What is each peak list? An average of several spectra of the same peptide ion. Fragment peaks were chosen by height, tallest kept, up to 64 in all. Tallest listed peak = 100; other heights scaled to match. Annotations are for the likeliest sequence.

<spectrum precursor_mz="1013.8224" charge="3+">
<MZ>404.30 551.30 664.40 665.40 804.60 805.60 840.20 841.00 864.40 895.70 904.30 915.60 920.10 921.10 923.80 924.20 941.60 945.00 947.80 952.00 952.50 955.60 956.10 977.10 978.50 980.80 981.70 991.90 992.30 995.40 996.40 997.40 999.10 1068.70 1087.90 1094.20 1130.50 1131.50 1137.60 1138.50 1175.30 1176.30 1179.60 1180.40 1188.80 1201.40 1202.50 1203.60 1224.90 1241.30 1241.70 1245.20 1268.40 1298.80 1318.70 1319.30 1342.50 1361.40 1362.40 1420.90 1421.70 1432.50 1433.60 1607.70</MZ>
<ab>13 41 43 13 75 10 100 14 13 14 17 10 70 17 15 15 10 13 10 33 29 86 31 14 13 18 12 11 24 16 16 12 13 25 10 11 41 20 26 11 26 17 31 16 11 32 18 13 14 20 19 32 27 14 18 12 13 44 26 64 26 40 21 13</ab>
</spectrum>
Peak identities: y3 at 404.30 | y4 at 551.30 | y5 at 664.40 | y7 at 864.40 | y9 at 1137.60 | y13 at 1607.70 | y13++ at 804.60 | y14++ at 840.20 | y15++ at 920.10 | y16++ at 955.60 | y18++ at 1068.70 | y21++ at 1241.30 | y22++ at 1298.80 | y24++ at 1420.90 | b8 at 904.30 | b10 at 1130.50 | b11 at 1201.40 | b12 at 1361.40 | b13 at 1432.50 | b17++ at 952.00 | b21++ at 1188.80 | b22++ at 1245.20 | b23++ at 1318.70 | b21-H2O++ at 1179.60 | y5 13C at 665.40 | b10 13C at 1131.50 | y9 13C at 1138.50 | b11 13C at 1202.50 | b12 13C at 1362.40 | b13 13C at 1433.60
Shortlist:
1) AQPFDPTFILAC(cam)APC(cam)NVIC(cam)SILFNDR (prob. 99%)
Theoretical neutral mass: 3038.4453 Da
Cleavages seen: 13 of 25
Protein match: Cytochrome P450 2C23 (Cyp2c23, P24470)
Organism: Rattus norvegicus

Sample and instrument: Organism of origin: Rattus norvegicus. The fragmentation method was CID. Expect fragment mass errors of up to 0.5 m/z.